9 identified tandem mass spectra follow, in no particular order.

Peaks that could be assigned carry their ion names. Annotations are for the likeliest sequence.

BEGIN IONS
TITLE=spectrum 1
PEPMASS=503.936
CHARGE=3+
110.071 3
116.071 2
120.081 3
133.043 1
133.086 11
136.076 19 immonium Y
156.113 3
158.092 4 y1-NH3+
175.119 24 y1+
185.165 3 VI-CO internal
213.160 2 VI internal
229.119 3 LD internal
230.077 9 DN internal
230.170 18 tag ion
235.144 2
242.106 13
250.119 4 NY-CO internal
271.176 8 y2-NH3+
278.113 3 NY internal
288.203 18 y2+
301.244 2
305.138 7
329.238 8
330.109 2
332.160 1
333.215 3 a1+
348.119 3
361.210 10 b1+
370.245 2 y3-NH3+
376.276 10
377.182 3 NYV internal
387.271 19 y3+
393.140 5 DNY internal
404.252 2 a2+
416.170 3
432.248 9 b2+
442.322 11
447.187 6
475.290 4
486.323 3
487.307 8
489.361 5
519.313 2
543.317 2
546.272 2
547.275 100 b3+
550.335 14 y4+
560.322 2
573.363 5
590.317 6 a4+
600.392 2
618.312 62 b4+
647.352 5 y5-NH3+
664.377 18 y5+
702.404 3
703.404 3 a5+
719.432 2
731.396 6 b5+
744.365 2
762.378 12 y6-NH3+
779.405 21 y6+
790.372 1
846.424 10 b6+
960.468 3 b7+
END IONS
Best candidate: [+229.1629]-MADALDNYVIR, probability 99%
Modified residues: a TMT 6/10/11-plex tag on the N-terminus | Matched intensity: 76% | Bonds covered: 10 of 10

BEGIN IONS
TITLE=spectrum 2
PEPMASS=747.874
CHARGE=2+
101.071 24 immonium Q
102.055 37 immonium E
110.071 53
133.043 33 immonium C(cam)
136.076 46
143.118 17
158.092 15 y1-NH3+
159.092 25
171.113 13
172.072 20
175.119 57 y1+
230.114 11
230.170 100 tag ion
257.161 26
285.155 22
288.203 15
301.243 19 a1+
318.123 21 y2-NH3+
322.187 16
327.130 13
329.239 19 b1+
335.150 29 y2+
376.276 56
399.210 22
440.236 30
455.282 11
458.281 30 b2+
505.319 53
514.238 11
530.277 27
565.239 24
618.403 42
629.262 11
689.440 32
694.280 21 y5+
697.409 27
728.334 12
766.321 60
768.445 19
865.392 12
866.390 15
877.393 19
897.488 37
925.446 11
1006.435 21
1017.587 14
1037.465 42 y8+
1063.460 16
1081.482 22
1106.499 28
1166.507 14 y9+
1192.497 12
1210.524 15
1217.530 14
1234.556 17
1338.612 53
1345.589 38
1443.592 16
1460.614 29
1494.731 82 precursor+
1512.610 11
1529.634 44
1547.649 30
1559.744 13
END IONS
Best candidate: [+229.1629]-VEPFVC[+57.0215]AQC[+57.0215]R, probability 99%
Modified residues: a TMT 6/10/11-plex tag on the N-terminus, carbamidomethylation on C6 and carbamidomethylation on C9 | Matched intensity: 31% | Bonds covered: 5 of 9

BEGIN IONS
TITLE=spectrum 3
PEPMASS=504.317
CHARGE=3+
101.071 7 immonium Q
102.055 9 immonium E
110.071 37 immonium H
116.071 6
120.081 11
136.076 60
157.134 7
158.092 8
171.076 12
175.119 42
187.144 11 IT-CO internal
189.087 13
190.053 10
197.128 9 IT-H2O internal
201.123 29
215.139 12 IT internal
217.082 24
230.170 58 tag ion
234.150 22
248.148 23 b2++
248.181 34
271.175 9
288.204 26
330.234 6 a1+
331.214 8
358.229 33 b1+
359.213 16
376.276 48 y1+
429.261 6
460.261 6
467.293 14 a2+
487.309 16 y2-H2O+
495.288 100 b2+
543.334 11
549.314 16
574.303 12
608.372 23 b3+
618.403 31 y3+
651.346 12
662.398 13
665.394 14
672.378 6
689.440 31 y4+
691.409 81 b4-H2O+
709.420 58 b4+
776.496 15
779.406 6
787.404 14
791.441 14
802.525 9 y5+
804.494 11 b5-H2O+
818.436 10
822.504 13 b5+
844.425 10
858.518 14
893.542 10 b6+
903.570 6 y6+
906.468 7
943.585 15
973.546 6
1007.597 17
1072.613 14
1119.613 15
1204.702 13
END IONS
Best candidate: [+229.1629]-QHITLALEK[+229.1629], probability 99%
Modified residues: a TMT 6/10/11-plex tag on the N-terminus and a TMT 6/10/11-plex tag on K9 | Matched intensity: 52% | Bonds covered: 7 of 8

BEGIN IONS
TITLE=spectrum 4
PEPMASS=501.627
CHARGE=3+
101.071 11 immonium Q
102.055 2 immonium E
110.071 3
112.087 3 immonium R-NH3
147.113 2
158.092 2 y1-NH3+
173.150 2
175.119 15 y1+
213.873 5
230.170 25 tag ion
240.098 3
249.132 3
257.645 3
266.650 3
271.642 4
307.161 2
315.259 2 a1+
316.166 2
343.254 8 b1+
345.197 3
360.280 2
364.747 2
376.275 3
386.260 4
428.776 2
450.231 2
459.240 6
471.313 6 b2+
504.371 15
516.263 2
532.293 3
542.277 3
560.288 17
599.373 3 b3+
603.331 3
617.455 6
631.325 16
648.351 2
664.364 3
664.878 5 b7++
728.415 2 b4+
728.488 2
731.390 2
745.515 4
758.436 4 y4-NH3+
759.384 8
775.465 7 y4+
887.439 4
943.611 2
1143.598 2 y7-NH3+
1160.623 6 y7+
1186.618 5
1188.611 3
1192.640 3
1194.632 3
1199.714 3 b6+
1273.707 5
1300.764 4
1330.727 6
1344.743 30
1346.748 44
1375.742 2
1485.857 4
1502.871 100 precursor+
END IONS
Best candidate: [+229.1629]-LQQENK[+229.1629]ER, probability 90%
Modified residues: a TMT 6/10/11-plex tag on the N-terminus and a TMT 6/10/11-plex tag on K6 | Matched intensity: 45% | Bonds covered: 6 of 7

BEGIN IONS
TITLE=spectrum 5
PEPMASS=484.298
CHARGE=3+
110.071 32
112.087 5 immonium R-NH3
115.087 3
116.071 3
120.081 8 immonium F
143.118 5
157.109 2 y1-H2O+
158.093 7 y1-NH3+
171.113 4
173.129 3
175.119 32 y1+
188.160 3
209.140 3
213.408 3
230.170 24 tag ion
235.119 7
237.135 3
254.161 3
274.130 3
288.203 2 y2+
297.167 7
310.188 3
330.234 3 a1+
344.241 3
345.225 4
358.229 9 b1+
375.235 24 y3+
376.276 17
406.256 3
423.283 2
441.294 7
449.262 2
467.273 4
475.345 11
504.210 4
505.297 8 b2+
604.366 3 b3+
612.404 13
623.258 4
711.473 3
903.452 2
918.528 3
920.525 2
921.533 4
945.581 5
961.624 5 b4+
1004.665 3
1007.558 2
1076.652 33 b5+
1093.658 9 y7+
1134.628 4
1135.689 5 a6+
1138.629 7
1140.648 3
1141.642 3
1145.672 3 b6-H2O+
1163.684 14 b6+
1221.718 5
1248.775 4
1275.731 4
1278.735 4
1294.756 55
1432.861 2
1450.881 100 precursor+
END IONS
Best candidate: [+229.1629]-QFVK[+229.1629]DSIR, probability 99%
Modified residues: a TMT 6/10/11-plex tag on the N-terminus and a TMT 6/10/11-plex tag on K4 | Matched intensity: 52% | Bonds covered: 7 of 7

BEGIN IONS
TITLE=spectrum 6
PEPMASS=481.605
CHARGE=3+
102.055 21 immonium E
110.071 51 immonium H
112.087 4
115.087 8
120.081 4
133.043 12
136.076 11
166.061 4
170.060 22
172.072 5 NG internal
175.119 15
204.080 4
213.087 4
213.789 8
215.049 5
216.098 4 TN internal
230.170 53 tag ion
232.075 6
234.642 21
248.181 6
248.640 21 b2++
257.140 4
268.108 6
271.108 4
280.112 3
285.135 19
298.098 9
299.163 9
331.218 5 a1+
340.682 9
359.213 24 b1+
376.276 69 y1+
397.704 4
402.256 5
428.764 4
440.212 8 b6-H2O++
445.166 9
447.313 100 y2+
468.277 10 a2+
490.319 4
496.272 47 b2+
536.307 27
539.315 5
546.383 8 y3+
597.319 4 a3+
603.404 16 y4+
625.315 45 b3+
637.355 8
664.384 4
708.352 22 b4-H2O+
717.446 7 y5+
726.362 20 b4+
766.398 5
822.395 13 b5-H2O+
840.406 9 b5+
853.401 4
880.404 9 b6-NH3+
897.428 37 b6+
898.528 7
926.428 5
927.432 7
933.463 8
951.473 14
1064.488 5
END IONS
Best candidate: [+229.1629]-EHETNGVAK[+229.1629], probability 99%
Modified residues: a TMT 6/10/11-plex tag on the N-terminus and a TMT 6/10/11-plex tag on K9 | Matched intensity: 65% | Bonds covered: 8 of 8

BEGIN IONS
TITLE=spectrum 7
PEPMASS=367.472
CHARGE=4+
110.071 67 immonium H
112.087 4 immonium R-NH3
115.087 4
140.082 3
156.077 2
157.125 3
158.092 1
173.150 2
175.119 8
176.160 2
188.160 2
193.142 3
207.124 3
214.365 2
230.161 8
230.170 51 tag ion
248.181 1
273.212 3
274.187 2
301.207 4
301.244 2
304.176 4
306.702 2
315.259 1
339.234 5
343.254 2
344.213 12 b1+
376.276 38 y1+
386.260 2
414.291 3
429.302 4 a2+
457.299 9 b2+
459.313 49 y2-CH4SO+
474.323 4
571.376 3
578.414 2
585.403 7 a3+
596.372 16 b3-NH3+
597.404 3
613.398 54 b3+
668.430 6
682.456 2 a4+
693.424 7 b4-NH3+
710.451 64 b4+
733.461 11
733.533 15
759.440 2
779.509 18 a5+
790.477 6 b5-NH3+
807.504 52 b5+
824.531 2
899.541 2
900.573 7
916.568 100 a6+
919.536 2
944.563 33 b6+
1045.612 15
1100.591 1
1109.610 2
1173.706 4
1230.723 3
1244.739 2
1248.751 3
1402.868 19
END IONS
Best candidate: [+229.1629]-NIRPPHM[+15.9949]K[+229.1629], probability 99%
Modified residues: a TMT 6/10/11-plex tag on the N-terminus, oxidation on M7 and a TMT 6/10/11-plex tag on K8 | Matched intensity: 77% | Bonds covered: 7 of 7

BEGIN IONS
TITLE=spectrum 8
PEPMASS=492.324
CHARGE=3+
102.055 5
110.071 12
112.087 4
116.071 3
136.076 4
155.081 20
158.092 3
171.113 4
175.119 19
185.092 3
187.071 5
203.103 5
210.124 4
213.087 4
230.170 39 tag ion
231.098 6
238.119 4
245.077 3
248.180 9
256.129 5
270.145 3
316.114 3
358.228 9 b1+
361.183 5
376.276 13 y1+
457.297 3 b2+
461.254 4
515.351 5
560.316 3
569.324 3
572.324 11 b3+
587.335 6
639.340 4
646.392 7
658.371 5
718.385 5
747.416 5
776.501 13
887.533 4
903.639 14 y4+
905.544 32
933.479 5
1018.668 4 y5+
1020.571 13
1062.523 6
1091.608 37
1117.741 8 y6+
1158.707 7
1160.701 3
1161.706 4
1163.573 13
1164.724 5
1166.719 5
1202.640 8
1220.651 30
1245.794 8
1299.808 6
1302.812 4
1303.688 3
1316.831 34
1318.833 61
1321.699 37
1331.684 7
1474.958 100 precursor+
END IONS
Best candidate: [+229.1629]-QVDVAK[+229.1629]K[+229.1629], probability 90%
Modified residues: a TMT 6/10/11-plex tag on the N-terminus, a TMT 6/10/11-plex tag on K6 and a TMT 6/10/11-plex tag on K7 | Matched intensity: 28% | Bonds covered: 4 of 6

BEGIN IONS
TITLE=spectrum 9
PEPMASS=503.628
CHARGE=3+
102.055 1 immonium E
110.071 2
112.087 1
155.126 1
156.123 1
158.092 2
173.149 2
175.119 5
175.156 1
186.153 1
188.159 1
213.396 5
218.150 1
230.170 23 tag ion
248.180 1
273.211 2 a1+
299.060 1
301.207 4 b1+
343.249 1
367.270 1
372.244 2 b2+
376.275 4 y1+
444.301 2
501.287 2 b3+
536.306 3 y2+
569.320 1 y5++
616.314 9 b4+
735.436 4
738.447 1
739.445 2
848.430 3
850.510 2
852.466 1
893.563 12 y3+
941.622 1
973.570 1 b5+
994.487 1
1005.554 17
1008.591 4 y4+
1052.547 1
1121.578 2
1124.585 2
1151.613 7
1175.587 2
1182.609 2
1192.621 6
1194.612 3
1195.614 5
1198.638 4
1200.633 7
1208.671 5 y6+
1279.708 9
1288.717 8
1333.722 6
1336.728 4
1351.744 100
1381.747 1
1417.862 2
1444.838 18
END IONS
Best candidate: [+229.1629]-AAEDK[+229.1629]C[+57.0215]K[+229.1629], probability 90%
Modified residues: a TMT 6/10/11-plex tag on the N-terminus, a TMT 6/10/11-plex tag on K5, carbamidomethylation on C6 and a TMT 6/10/11-plex tag on K7 | Matched intensity: 22% | Bonds covered: 6 of 6

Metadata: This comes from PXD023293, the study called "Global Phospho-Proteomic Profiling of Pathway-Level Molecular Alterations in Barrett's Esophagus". Material from Homo sapiens was analysed. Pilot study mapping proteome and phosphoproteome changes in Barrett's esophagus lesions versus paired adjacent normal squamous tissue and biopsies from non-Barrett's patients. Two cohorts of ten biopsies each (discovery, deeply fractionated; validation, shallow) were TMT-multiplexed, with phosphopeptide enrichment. Proteins were subjected to digestion with trypsin. The mass spectrometer used for acquisition was Q Exactive HF-X. Peaks come from MaxQuant's processed lists, in which most multiply charged fragments are given as 1+.